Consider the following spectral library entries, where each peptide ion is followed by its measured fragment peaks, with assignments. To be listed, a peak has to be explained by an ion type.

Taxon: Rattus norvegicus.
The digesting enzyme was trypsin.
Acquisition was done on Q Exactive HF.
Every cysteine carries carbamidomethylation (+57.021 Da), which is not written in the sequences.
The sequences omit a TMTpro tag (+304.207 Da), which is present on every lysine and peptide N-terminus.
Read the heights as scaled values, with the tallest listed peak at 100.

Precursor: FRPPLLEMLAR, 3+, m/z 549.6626
    112.0868:6 <Imm-R-NH3>
    120.0807:9 <Imm-F>
    158.0923:7 <y1-NH3>
    175.1188:24 <y1>
    229.1294:4 <y2-NH3>
    305.2145:7 <tag ion>
    490.2805:11 <y4>
    591.3574:19 <b2-NH3>
    608.3837:7 <b2>
    619.3233:10 <y5>
    688.4100:13 <b3-NH3>
    732.4075:16 <y6>
    845.4899:7 <y7>
    942.5442:17 <y8>
    1039.5967:66 <y9>
    1157.7000:26 <b7>
    1178.6700:5 <y10-NH3>
    1260.7458:7 <a8>
    1288.7413:27 <b8>
    1373.8301:4 <a9>
    1401.8254:10 <b9>
    1646.9722:100 <precursor>
Probability correct: 99%

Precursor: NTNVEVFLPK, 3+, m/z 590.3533
    120.0807:28 <Imm-F>
    201.1234:2 <int. VE-CO>
    219.1490:2 <int. VF-CO>
    229.1182:4 <int. VE>
    247.1441:2 <int. VF>
    305.2144:4 <tag ion>
    419.2572:6 <b1>
    451.3197:19 <y1>
    520.3052:6 <b2>
    548.3726:100 <y2>
    606.3535:2 <a3>
    616.3372:5 <b3-H2O>
    634.3478:49 <b3>
    661.4571:5 <y3>
    705.4220:3 <a4>
    733.4161:36 <b4>
    808.5243:3 <y4>
    834.4630:3 <a5>
    845.4320:7 <b5-NH3>
    862.4583:74 <b5>
    933.5316:3 <a6>
    944.5009:2 <b6-NH3>
    961.5269:28 <b6>
    1080.5990:2 <a7>
    1108.5957:7 <b7>
Probability correct: 99%

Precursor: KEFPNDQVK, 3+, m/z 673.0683
    305.2145:12 <tag ion>
    451.3199:42 <y1>
    550.3885:15 <y2>
    661.4211:8 <y3-NH3>
    678.4472:20 <y3>
    737.5162:9 <b1>
    793.4744:10 <y4>
    866.5588:29 <b2>
    985.6324:19 <a3>
    1004.5697:41 <y6>
    1013.6275:40 <b3>
    1151.6387:12 <y7>
    1224.7239:9 <b5>
    1339.7518:40 <b6>
    1467.8094:26 <b7>
    1566.8774:13 <b8>
    2017.1980:100 <precursor>
Probability correct: 99%

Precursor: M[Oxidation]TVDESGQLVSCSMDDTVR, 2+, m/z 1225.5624
    175.1188:49 <y1>
    375.2348:89 <y3>
    452.2496:26 <b1>
    489.2990:19 <b2-CH4SO>
    490.2617:92 <y4>
    553.2972:17 <b2>
    588.3679:21 <b3-CH4SO>
    703.3942:70 <b4-CH4SO>
    767.3928:35 <b4>
    823.3602:22 <y7>
    832.4367:27 <b5-CH4SO>
    896.4345:20 <b5>
    983.3873:21 <y8>
    1070.4242:92 <y9>
    1104.5490:36 <b8-CH4SO>
    1169.4880:39 <y10>
    1217.6343:35 <b9-CH4SO>
    1281.6316:19 <b9>
    1282.5742:37 <y11>
    1316.7017:39 <b10-CH4SO>
    1380.6992:20 <b10>
    1467.6514:42 <y13>
    1554.6873:53 <y14>
    1683.7311:100 <y15>
    1798.7561:46 <y16>
    1897.8282:42 <y17>
    1998.8748:30 <y18>
Probability correct: 99%

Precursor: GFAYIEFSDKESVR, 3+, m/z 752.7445
    120.0808:35 <Imm-F>
    136.0757:40 <Imm-Y>
    175.1190:49 <y1>
    305.2145:26 <tag ion>
    361.2193:23 <y3>
    509.3045:23 <b2>
    580.3416:51 <b3>
    743.4045:100 <b4>
    856.4902:30 <b5>
    922.5648:69 <y5>
    985.5319:37 <b6>
    1124.6241:31 <y7>
    1271.6935:61 <y8>
    1334.6605:25 <b9>
    1400.7354:66 <y9>
    1513.8204:44 <y10>
    1676.8823:36 <y11>
    1747.9218:27 <y12>
    1894.9949:27 <y13>
Probability correct: 99%

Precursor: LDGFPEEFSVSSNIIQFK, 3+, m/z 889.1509
    120.0808:17 <Imm-F>
    187.1077:3 <int. SV>
    227.1027:9 <int. PE>
    305.2145:3 <tag ion>
    315.1652:3 <int. SNI>
    356.1453:19 <int. PEE>
    402.1982:5 <int. SSNI>
    418.2985:5 <b1>
    451.3200:28 <y1>
    503.2138:3 <int. FPEE>
    533.3253:8 <b2>
    590.3472:7 <b3>
    598.3885:35 <y2>
    708.4368:4 <y3-H2O>
    709.4207:26 <y3-NH3>
    726.4473:30 <y3>
    737.4156:100 <b4>
    834.4670:5 <b5>
    839.5309:38 <y4>
    952.6152:5 <y5>
    963.5107:25 <b6>
    1066.6582:4 <y6>
    1092.5540:49 <b7>
    1153.6913:3 <y7>
    1211.6256:3 <a8>
    1239.6219:18 <b8>
    1240.7239:6 <y8>
    1308.6440:27 <b9-H2O>
    1326.6541:15 <b9>
    1407.7123:7 <b10-H2O>
    1512.7551:6 <b11>
    1826.9135:7 <b14>
Probability correct: 99%